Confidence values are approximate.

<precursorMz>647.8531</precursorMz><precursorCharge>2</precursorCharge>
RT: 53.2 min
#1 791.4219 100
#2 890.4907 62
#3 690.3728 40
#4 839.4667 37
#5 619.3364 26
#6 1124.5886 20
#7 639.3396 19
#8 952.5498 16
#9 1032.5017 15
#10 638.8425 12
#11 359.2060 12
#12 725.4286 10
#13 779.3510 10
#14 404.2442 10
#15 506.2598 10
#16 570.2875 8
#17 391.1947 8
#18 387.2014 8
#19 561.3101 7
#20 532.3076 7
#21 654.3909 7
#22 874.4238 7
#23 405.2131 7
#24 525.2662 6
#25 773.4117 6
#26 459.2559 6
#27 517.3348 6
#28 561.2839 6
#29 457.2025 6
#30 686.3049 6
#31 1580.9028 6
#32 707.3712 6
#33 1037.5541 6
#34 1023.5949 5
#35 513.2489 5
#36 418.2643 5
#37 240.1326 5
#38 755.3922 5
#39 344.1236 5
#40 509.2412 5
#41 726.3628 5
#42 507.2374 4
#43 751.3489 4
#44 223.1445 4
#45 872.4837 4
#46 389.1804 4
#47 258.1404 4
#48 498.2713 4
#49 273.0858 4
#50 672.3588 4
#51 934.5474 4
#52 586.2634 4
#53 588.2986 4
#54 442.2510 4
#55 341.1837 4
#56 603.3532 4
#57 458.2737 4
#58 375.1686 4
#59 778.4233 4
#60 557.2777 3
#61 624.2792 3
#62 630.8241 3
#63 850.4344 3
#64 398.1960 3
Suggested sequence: GISFVTASNTLGK, near certain
PTMs: none
Formula: C57H95N15O19
Calculated mass: 1293.6929 Da
Precursor mass error: -0.9 ppm
Matched intensity: 52%
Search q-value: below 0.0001
Protein match: Inter-alpha-trypsin inhibitor heavy chain H2-like isoform X1 (LOC113048235, A0A6P6K1H3)
Residues: 214-226
Measured neutral mass: 1293.692 Da
Stretches of unproven order: G1-I2, T10-K13
Peak annotations:
#1 791.4219 100 y8
#2 890.4907 62 y9
#3 690.3728 40 y7
#4 839.4667 37 none
#5 619.3364 26 y6
#6 1124.5886 20 y11
#7 639.3396 19 precursor-NH3^2+
#8 952.5498 16 none
#9 1032.5017 15 none
#10 638.8425 12 precursor-H2O^2+
#11 359.2060 12 none
#12 725.4286 10 none
#13 779.3510 10 none
#14 404.2442 10 none
#15 506.2598 10 none
#16 570.2875 8 none
#17 391.1947 8 none
#18 387.2014 8 b4-H2O
#19 561.3101 7 none
#20 532.3076 7 y5
#21 654.3909 7 none
#22 874.4238 7 none
#23 405.2131 7 b4
#24 525.2662 6 none
#25 773.4117 6 y8-H2O
#26 459.2559 6 none
#27 517.3348 6 none
#28 561.2839 6 none
#29 457.2025 6 none
#30 686.3049 6 none
#31 1580.9028 6 none
#32 707.3712 6 none
#33 1037.5541 6 y10
#34 1023.5949 5 none
#35 513.2489 5 none
#36 418.2643 5 y4
#37 240.1326 5 b3-H2O
#38 755.3922 5 none
#39 344.1236 5 none
#40 509.2412 5 none
#41 726.3628 5 none
#42 507.2374 4 none
#43 751.3489 4 none
#44 223.1445 4 none
#45 872.4837 4 y9-H2O
#46 389.1804 4 none
#47 258.1404 4 b3
#48 498.2713 4 none
#49 273.0858 4 none
#50 672.3588 4 y7-H2O
#51 934.5474 4 none
#52 586.2634 4 none
#53 588.2986 4 none
#54 442.2510 4 none
#55 341.1837 4 none
#56 603.3532 4 none
#57 458.2737 4 none
#58 375.1686 4 none
#59 778.4233 4 none
#60 557.2777 3 none
#61 624.2792 3 none
#62 630.8241 3 none
#63 850.4344 3 none
#64 398.1960 3 none

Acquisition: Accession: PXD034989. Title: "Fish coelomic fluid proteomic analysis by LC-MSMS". The digesting enzyme was trypsin. The mass spectrometer used for acquisition was timsTOF Pro.